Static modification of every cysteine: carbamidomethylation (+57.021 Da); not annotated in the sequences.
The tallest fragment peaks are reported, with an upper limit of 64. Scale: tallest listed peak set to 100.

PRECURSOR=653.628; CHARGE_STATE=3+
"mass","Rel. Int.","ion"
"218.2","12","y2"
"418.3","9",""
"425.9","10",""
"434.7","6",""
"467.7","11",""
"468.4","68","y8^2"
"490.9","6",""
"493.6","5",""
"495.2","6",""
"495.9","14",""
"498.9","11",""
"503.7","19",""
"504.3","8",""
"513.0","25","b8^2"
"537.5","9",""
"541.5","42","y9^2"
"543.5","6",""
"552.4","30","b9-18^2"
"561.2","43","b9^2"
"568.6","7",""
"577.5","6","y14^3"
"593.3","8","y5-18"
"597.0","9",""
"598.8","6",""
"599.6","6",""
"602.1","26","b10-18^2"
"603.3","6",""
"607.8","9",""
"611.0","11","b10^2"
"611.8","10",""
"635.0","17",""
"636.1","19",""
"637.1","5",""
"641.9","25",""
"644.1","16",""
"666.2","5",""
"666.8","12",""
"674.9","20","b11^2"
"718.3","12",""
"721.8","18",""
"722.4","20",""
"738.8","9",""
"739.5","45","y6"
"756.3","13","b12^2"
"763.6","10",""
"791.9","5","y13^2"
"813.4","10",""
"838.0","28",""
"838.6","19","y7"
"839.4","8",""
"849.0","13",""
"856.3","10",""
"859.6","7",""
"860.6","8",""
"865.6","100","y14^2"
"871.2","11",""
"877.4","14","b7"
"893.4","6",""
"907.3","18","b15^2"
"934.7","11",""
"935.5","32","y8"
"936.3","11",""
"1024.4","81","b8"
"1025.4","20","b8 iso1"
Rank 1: TQFNRDDFPVQYDDAK (99%)
Formula: C86H123N23O30
Calculated monoisotopic mass: 1957.8806 Da
Explained intensity: 58%
Backbone bonds with an ion: 10 of 15
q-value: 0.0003
Neutral mass: 1957.862 Da

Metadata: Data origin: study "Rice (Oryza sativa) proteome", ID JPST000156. Taxonomy: Oryza sativa. Sample details: material: undifferentiated cultured cells; extract: tryptic digest; fraction: IEF fraction 1. Protease: trypsin. The measurements were made on LTQ Orbitrap. Low-resolution MS/MS; allow 0.5 m/z on fragment masses.